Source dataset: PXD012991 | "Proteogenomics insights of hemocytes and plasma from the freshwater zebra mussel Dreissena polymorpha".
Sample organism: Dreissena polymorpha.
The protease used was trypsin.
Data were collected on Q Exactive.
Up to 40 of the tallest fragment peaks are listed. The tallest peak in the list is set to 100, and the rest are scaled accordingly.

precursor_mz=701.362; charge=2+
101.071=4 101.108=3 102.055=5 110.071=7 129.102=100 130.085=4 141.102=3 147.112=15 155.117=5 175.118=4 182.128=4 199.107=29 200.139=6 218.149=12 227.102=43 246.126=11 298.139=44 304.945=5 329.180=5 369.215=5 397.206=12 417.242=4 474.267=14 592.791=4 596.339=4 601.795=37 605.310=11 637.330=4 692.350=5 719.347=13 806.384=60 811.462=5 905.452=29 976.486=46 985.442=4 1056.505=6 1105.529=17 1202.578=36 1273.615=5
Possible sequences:
1) KAPEAVSNMGAQAK (prob. 99%)
Molecular formula: C58H100N18O20S
Calculated monoisotopic mass: 1400.7082 Da
Matched intensity: 92%
Bonds covered: 13 of 13
Protein: RRM domain-containing protein (DPMN_042834, A0A9D4HZ43)
Taxon: Dreissena polymorpha
Neutral mass: 1400.709 Da
Fragment annotation:
101.071,immonium Q
101.108,a1
102.055,immonium E
129.102,y1-H2O
130.085,y1-NH3
147.112,y1
182.128,b2-H2O
199.107,internal-PE-CO
200.139,b2
218.149,y2
227.102,internal-PE
298.139,internal-APE
329.180,y3-NH3
397.206,internal-PEAV
417.242,y4
474.267,y5
592.791,b12^2
596.339,b6
601.795,y12^2
605.310,y6
692.350,prec-H2O^2
719.347,y7
806.384,y8
905.452,y9
976.486,y10
1056.505,b11
1105.529,y11
1202.578,y12
1273.615,y13